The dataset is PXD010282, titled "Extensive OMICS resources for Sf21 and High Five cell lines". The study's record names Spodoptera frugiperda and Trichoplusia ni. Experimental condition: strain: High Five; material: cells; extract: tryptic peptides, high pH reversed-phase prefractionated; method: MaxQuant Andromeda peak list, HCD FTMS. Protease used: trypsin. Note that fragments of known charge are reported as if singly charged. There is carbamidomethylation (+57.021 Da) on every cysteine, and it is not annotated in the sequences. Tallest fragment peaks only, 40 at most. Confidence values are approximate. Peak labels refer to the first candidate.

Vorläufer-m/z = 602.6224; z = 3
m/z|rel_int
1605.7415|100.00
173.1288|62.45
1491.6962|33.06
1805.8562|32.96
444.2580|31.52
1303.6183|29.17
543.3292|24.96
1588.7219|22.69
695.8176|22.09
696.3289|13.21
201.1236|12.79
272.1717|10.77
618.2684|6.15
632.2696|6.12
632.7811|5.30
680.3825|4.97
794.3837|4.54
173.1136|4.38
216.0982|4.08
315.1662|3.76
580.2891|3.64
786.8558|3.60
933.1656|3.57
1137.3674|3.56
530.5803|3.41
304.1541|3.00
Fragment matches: y2 +PR 272.1717 | y4 +AT 444.2580 | y5 +V 543.3292 | y6 +H 680.3825 | y11 1303.6183 | y12(2+) +S 695.8176 | y13 +T 1491.6962 | y14 +N 1605.7415 | b2 +SI 201.1236 | b3 +N 315.1662 | b11(2+) 632.2696 | y14-NH3 1588.7219 | a2 173.1288 | parent 1805.8562 | internal-NT 216.0982
Call: SINTSHDEQNHVATPR - high, 99%
Modified residues: none | Elemental formula: C73H116N26O28 | Protein: Disks large-associated protein 5 (LOC113498094, A0A7E5VZM5) | Precursor neutral mass: 1804.845 Da